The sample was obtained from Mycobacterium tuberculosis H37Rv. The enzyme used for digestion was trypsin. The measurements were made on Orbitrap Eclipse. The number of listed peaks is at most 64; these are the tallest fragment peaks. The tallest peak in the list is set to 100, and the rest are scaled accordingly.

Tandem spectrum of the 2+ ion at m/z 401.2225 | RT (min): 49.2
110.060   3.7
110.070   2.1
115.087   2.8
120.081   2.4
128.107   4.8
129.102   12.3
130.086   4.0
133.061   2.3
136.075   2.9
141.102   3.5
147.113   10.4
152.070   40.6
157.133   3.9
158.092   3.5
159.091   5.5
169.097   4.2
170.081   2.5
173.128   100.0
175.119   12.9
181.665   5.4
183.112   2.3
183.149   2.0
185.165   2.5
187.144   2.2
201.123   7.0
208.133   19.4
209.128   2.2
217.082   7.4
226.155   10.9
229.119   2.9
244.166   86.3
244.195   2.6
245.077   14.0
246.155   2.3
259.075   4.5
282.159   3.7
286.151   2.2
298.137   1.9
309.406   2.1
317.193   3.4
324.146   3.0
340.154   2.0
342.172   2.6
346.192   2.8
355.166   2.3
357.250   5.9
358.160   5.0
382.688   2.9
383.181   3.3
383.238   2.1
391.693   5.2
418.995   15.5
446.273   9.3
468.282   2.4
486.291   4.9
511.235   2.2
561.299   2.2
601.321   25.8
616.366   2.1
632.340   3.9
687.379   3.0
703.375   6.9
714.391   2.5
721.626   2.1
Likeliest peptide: SLDELPK, 99%
PTMs: none | Molecular formula: C35H60N8O13 | Mass error: +3.1 ppm | Backbone bonds with an ion: 5 of 6 | Protein match: FAD-containing monooxygenase EthA (ethA, P9WNF9) | Observed mass: 800.430 Da | Order not shown by the fragments: S1-L2
Annotated peaks: [(147.11, "y1"), (244.17, "y2"), (357.25, "y3"), (486.29, "y4"), (601.32, "y5"), (201.12, "b2"), (129.10, "y1-H2O"), (130.09, "y1-NH3"), (226.16, "y2-H2O"), (468.28, "y4-H2O"), (183.11, "b2-H2O"), (298.14, "b3-H2O"), (173.13, "a2"), (217.08, "internal DE-CO"), (229.12, "internal LD"), (245.08, "internal DE"), (358.16, "internal LDE")]